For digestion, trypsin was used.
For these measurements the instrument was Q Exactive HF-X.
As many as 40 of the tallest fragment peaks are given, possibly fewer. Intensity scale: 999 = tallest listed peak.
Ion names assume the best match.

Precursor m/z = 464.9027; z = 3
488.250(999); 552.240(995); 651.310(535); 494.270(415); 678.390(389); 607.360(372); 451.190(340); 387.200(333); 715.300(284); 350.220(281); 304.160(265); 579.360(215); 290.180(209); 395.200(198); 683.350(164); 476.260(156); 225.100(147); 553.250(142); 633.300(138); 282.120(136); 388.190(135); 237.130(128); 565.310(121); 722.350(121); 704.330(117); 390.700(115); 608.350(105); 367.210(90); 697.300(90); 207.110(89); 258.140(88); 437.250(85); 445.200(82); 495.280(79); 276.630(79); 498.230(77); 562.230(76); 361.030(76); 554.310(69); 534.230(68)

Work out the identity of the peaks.
y4+ 552.240 | y5-CH4SO+ 651.310 | b5+ 494.270 | b7+ 678.390 | b6+ 607.360 | y3+ 451.190 | y3-CH4SO+ 387.200 | y5+ 715.300 | b3+ 350.220 | y2+ 304.160 | a6+ 579.360 | internal HSGL 395.200 | b5-H2O+ 476.260 | internal HSG 282.120 | y5-H2O+ 697.300 | b4+ 437.250 | y4++ 276.630 | y4-H2O+ 534.230

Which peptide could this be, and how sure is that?
IVHSGLAYTM(+15.99)ER
Conf.: confident, 99%

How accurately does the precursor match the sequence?
-0.3 ppm, based on a calculated m/z of 464.9029.